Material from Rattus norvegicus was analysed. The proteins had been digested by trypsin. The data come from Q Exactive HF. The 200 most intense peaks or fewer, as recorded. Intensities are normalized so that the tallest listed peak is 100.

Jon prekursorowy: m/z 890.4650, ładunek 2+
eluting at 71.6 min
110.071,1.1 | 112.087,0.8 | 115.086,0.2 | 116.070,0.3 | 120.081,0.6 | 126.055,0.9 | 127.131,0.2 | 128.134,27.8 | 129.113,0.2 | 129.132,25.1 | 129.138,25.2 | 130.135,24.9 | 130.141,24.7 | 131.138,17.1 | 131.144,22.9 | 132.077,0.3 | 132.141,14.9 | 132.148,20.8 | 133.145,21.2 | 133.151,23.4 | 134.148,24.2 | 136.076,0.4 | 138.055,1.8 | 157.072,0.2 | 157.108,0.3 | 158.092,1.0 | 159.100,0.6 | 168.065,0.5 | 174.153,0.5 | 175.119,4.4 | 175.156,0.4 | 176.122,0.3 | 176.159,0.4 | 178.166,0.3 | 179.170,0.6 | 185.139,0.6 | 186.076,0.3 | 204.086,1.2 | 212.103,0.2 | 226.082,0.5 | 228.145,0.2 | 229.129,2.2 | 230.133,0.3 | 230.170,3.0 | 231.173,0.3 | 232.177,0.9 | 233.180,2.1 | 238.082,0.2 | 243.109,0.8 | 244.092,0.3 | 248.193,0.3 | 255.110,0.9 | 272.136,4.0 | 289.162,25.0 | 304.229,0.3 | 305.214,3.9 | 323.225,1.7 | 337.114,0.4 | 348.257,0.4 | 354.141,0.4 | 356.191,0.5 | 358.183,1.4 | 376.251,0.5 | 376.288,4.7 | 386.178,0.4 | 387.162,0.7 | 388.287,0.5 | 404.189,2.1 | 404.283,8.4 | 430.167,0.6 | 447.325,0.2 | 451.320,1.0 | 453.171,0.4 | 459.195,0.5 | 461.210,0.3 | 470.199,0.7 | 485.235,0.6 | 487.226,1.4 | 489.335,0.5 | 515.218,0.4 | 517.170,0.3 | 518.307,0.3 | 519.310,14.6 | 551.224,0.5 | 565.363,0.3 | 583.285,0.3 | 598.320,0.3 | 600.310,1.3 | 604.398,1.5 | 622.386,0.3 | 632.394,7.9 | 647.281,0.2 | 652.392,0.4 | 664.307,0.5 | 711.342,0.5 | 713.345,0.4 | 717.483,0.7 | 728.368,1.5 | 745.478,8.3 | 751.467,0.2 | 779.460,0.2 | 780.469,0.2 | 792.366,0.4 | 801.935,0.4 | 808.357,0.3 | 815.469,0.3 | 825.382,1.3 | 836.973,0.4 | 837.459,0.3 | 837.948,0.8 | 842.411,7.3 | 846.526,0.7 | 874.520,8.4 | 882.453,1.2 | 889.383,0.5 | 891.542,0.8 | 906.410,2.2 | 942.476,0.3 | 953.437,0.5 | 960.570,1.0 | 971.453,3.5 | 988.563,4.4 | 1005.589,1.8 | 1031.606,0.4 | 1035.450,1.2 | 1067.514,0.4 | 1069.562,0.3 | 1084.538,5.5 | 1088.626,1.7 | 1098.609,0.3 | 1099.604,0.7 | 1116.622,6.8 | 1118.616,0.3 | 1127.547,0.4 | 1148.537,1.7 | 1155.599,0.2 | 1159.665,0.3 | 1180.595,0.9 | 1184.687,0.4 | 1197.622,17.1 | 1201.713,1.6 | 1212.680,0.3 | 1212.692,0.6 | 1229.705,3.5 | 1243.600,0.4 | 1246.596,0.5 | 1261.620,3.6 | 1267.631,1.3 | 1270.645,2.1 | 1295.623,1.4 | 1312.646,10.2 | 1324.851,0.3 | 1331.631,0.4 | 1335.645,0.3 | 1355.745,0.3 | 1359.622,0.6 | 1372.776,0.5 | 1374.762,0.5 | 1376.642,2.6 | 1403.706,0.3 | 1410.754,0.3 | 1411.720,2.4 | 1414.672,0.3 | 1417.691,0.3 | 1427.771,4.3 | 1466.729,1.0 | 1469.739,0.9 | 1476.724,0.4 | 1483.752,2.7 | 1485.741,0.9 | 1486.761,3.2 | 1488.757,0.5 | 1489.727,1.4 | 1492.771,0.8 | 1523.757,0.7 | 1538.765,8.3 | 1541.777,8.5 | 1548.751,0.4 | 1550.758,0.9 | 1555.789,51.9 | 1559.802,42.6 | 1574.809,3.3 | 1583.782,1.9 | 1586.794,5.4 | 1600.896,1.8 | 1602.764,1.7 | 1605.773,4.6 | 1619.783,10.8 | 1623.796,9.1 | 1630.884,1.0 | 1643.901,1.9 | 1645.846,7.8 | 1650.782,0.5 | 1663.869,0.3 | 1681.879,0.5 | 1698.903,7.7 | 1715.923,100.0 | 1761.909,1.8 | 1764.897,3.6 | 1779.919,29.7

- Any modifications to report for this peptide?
  Yes. To report: a TMTpro tag on the N-terminus and oxidation on M9.

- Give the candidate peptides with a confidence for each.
  [TMTpro]-VDILENQLM[Oxidation]DNR
Chance of being right: 99%
Alternative assignments: none found

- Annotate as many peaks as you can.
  {"112.087": "imm(R-17)", "127.131": "reporter ion", "128.134": "reporter ion", "129.113": "imm(R)", "129.132": "reporter ion", "129.138": "reporter ion", "130.135": "reporter ion", "130.141": "reporter ion", "131.138": "reporter ion", "131.144": "reporter ion", "132.141": "reporter ion", "132.148": "reporter ion", "133.145": "reporter ion", "133.151": "reporter ion", "134.148": "reporter ion", "157.108": "y1-18", "158.092": "y1-17", "175.119": "y1", "176.122": "y1+i", "272.136": "y2-17", "289.162": "y2", "305.214": "tag ion", "356.191": "internal NQL", "376.288": "a1", "386.178": "y3-18", "387.162": "y3-17", "404.189": "y3", "404.283": "b1", "485.235": "internal LENQ", "487.226": "y4-64", "519.310": "b2", "551.224": "y4", "600.310": "y5-64", "604.398": "a3", "632.394": "b3", "647.281": "y5-17", "664.307": "y5", "717.483": "a4", "728.368": "y6-64", "745.478": "b4", "792.366": "y6", "842.411": "y7-64", "846.526": "a5", "874.520": "b5", "906.410": "y7", "960.570": "a6", "971.453": "y8-64", "988.563": "b6", "1035.450": "y8", "1084.538": "y9-64", "1088.626": "a7", "1098.609": "b7-18", "1099.604": "b7-17", "1116.622": "b7", "1148.537": "y9", "1197.622": "y10-64", "1201.713": "a8", "1212.680": "b8-17", "1229.705": "b8", "1243.600": "y10-18", "1261.620": "y10", "1312.646": "y11-64", "1359.622": "y11-17", "1376.642": "y11", "1427.771": "b10-64", "1779.919": "p"}

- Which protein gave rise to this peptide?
  Glutathione S-transferase Mu 7 (Gstm7, P08009), residues 97 to 108; it is shared, with other genes numbering 1.